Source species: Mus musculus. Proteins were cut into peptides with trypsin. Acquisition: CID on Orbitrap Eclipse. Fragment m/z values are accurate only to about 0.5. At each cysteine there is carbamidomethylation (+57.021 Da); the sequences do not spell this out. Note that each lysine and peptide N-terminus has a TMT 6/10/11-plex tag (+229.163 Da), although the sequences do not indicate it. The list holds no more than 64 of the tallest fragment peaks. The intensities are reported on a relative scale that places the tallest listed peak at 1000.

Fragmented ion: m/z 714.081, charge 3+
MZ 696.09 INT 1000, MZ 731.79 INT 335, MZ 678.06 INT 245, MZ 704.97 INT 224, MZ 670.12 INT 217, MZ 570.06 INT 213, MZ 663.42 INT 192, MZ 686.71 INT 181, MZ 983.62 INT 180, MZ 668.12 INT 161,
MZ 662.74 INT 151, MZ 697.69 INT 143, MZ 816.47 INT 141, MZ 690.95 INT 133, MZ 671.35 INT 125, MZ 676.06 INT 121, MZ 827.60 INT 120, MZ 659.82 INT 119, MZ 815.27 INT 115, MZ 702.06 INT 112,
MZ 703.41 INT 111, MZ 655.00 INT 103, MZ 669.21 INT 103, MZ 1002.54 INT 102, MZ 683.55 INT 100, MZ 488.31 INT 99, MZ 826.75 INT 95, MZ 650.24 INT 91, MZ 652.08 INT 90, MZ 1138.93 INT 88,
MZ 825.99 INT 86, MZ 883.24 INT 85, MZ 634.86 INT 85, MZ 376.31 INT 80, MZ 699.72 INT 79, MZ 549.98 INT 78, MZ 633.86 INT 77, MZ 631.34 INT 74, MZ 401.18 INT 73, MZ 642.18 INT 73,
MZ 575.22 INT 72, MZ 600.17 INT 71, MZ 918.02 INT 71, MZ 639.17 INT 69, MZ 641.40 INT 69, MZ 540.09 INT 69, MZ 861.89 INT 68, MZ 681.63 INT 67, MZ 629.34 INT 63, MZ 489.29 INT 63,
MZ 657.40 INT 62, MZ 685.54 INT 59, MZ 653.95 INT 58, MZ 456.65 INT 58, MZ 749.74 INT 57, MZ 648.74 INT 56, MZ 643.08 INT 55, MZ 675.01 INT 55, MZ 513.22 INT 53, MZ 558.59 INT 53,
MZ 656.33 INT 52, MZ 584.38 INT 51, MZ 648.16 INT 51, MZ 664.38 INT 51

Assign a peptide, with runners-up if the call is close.
QEGLSAPLLWLQSSLIR 0.99

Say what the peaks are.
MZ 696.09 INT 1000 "unassigned", MZ 731.79 INT 335 "unassigned", MZ 678.06 INT 245 "unassigned", MZ 704.97 INT 224 "unassigned", MZ 670.12 INT 217 "unassigned", MZ 570.06 INT 213 "b9 2+", MZ 663.42 INT 192 "unassigned", MZ 686.71 INT 181 "unassigned", MZ 983.62 INT 180 "b16 2+", MZ 668.12 INT 161 "unassigned",
MZ 662.74 INT 151 "unassigned", MZ 697.69 INT 143 "unassigned", MZ 816.47 INT 141 "y7", MZ 690.95 INT 133 "unassigned", MZ 671.35 INT 125 "unassigned", MZ 676.06 INT 121 "unassigned", MZ 827.60 INT 120 "y15 2+", MZ 659.82 INT 119 "unassigned", MZ 815.27 INT 115 "b6", MZ 702.06 INT 112 "unassigned",
MZ 703.41 INT 111 "y6", MZ 655.00 INT 103 "unassigned", MZ 669.21 INT 103 "unassigned", MZ 1002.54 INT 102 "y8", MZ 683.55 INT 100 "unassigned", MZ 488.31 INT 99 "y4", MZ 826.75 INT 95 "unassigned", MZ 650.24 INT 91 "unassigned", MZ 652.08 INT 90 "unassigned", MZ 1138.93 INT 88 "unassigned",
MZ 825.99 INT 86 "unassigned", MZ 883.24 INT 85 "unassigned", MZ 634.86 INT 85 "unassigned", MZ 376.31 INT 80 "unassigned", MZ 699.72 INT 79 "unassigned", MZ 549.98 INT 78 "unassigned", MZ 633.86 INT 77 "unassigned", MZ 631.34 INT 74 "unassigned", MZ 401.18 INT 73 "y3", MZ 642.18 INT 73 "unassigned",
MZ 575.22 INT 72 "y5", MZ 600.17 INT 71 "unassigned", MZ 918.02 INT 71 "unassigned", MZ 639.17 INT 69 "unassigned", MZ 641.40 INT 69 "unassigned", MZ 540.09 INT 69 "unassigned", MZ 861.89 INT 68 "unassigned", MZ 681.63 INT 67 "unassigned", MZ 629.34 INT 63 "unassigned", MZ 489.29 INT 63 "unassigned",
MZ 657.40 INT 62 "b4", MZ 685.54 INT 59 "unassigned", MZ 653.95 INT 58 "unassigned", MZ 456.65 INT 58 "unassigned", MZ 749.74 INT 57 "unassigned", MZ 648.74 INT 56 "unassigned", MZ 643.08 INT 55 "unassigned", MZ 675.01 INT 55 "unassigned", MZ 513.22 INT 53 "b8 2+", MZ 558.59 INT 53 "y9 2+",
MZ 656.33 INT 52 "unassigned", MZ 584.38 INT 51 "unassigned", MZ 648.16 INT 51 "unassigned", MZ 664.38 INT 51 "unassigned"

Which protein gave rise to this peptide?
Protein timeless homolog (Timeless, Q9R1X4), residues 1009 to 1025.

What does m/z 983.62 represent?
The ion b16 2+ accounts for m/z 983.62: the first 16 residues (QEGLSAPLLWLQSSLI), charge 2+.

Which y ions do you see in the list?
y3, y4, y5, y6, y7, y8, y9 and y15.

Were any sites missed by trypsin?
No missed cleavages.